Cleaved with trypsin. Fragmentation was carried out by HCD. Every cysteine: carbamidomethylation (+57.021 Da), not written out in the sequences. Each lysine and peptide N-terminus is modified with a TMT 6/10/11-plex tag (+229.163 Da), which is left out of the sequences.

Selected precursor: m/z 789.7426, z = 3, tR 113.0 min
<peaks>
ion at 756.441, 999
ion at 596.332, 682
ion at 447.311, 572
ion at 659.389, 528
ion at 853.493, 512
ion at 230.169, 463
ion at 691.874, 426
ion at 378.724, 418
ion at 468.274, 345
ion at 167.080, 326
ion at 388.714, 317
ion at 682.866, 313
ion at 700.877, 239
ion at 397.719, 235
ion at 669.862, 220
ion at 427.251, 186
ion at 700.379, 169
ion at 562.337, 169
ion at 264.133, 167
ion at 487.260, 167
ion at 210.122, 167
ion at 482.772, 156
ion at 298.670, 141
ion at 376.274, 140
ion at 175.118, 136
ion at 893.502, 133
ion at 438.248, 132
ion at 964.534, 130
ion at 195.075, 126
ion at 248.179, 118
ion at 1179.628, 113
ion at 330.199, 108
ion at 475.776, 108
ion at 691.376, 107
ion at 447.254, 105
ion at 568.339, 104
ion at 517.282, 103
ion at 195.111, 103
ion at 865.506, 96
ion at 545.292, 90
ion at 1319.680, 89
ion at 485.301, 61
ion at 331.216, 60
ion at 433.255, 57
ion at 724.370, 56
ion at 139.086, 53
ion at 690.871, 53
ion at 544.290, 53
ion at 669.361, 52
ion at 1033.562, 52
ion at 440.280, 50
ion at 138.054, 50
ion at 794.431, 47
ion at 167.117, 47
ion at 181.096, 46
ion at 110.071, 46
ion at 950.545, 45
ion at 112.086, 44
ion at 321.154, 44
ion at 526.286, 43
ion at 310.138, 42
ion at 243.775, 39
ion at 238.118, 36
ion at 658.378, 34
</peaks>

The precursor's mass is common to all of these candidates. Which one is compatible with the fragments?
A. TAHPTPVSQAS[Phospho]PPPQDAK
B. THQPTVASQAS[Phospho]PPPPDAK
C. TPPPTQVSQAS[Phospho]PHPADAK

B

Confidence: 95%
Annotation:
376.274 y1
447.311 y2
562.337 y3
659.389 y4
330.199 y4 2+
756.441 y5
378.724 y5 2+
853.493 y6
427.251 y6 2+
950.545 y7
475.776 y7 2+
331.216 b1
468.274 b2
596.332 b3
298.670 b3 2+
794.431 b5
397.719 b5 2+
893.502 b6
447.254 b6 2+
964.534 b7
482.772 b7 2+
526.286 b8 2+
1179.628 b9
388.714 b5-H2O 2+
438.248 b6-H2O 2+
1033.562 b8-H2O
517.282 b8-H2O 2+
1319.680 b11-H3PO4
440.280 a2
568.339 a3
865.506 a6
167.117 internal-PP-CO
195.111 internal-PP
310.138 internal-PPD
110.071 imm. H
230.169 tag ion